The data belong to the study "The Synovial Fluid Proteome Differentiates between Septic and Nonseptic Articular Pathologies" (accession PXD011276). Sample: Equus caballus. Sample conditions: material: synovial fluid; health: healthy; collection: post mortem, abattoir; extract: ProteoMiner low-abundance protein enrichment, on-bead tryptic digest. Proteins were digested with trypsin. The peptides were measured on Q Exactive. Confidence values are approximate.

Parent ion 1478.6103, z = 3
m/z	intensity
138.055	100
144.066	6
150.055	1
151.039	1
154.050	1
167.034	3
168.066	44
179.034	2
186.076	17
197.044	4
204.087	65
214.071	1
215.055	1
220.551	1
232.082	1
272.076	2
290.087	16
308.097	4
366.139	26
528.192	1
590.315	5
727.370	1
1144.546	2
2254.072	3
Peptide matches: no peptide assigned
Measured neutral mass: 4432.809 Da